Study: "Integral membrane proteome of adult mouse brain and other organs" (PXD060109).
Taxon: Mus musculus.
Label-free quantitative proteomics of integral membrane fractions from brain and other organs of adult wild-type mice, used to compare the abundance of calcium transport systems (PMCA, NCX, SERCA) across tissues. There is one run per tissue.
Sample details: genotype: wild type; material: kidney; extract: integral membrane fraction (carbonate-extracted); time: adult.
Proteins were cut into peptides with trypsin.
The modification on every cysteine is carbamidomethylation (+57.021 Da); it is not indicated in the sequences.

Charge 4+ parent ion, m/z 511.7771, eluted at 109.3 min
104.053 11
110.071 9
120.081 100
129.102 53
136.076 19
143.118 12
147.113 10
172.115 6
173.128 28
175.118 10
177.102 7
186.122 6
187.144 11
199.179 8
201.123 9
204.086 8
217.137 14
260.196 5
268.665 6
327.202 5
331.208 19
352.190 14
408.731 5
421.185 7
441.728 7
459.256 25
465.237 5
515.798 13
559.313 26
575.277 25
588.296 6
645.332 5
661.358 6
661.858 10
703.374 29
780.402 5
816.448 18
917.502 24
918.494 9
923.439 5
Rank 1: YKGIFNGFSITLKEDGVR [0.98]
Modifications: none | Elemental formula: C94H146N24O27 | Backbone bonds with an ion: 10 of 17 | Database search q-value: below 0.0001 | Observed mass: 2043.079 Da | Order not fixed by the main ion series: Y1-N6, E14-D15, G16-V17
Assigned peaks:
104.053 11 ?
110.071 9 ?
120.081 100 imm(F)
129.102 53 ?
136.076 19 imm(Y)
143.118 12 ?
147.113 10 ?
172.115 6 ?
173.128 28 internal SI-CO
175.118 10 y1
177.102 7 ?
186.122 6 internal KG
187.144 11 ?
199.179 8 ?
201.123 9 internal SI
204.086 8 ?
217.137 14 ?
260.196 5 ?
268.665 6 ?
327.202 5 ?
331.208 19 y3
352.190 14 y6^2+
408.731 5 y7^2+
421.185 7 ?
441.728 7 ?
459.256 25 y8^2+
465.237 5 ?
515.798 13 y9^2+
559.313 26 y10^2+
575.277 25 y5
588.296 6 ?
645.332 5 ?
661.358 6 y12^2+
661.858 10 y12^2+ 13C
703.374 29 y6
780.402 5 b7
816.448 18 ?
917.502 24 y8
918.494 9 ?
923.439 5 ?